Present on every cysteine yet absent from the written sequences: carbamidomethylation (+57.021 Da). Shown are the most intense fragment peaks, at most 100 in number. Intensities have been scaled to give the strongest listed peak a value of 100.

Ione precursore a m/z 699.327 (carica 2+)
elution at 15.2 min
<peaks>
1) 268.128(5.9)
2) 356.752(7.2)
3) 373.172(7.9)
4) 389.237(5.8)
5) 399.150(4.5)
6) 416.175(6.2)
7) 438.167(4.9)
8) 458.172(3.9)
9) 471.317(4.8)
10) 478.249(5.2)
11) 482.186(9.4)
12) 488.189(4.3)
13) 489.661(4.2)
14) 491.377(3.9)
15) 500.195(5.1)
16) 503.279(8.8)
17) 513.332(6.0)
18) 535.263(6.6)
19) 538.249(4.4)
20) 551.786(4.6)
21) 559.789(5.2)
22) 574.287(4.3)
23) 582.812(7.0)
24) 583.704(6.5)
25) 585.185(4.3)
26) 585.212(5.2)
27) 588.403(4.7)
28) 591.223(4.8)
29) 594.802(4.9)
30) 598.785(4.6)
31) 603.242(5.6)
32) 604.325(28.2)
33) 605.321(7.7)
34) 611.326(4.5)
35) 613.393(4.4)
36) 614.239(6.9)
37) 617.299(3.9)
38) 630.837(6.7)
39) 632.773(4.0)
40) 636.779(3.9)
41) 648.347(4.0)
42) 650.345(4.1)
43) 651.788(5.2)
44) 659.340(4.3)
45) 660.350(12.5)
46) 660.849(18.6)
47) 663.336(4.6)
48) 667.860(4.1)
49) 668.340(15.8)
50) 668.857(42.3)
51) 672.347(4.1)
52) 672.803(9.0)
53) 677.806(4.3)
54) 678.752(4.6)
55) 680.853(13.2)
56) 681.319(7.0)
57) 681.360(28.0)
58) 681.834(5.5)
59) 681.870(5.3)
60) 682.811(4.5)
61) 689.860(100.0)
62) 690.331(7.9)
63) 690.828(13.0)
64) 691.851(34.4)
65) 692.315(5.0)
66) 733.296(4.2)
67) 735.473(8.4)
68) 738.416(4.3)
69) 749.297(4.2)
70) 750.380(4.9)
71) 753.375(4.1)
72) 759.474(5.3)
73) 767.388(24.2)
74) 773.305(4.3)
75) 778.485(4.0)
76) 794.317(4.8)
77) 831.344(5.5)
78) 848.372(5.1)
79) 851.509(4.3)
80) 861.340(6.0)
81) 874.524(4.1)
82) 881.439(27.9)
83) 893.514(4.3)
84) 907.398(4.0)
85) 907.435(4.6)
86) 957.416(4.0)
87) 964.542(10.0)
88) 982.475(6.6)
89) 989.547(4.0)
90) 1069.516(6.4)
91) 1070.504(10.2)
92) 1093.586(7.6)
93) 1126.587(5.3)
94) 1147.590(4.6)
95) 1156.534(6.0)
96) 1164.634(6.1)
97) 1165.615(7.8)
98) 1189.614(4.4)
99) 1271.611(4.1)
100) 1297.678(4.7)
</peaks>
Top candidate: (+26)-QSSSTNYTNELK
ID confidence: moderate, 80%
Peak annotations: {"y(5)": 604.33, "y(7)": 881.44, "y(6)": 767.39, "precursor-NH3 2+": 690.83, "y(4)": 503.28, "precursor-H2O 2+": 690.33, "b(6)-NH3": 614.24, "y(9) 2+": 535.26, "y(8)": 982.48, "y(9)": 1069.52, "b(4)": 416.18, "y(10)": 1156.53, "y(3)": 389.24, "b(5)-NH3": 500.20, "y(6)-NH3": 750.38, "b(7)": 794.32, "b(4)-NH3": 399.15}

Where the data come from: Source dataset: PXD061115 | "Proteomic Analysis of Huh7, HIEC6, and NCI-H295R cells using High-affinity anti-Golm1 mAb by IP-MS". Origin (species): Homo sapiens. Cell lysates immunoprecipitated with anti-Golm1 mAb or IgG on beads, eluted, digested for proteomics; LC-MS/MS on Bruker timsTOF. Experimental condition: strain: HIEC-6; treatment: anti-Golm1 (GP73) antibody pull-down; extract: immunoprecipitation. Enzymatic digestion was performed using trypsin. The measurements were made on Bruker Daltonics timsTOF series.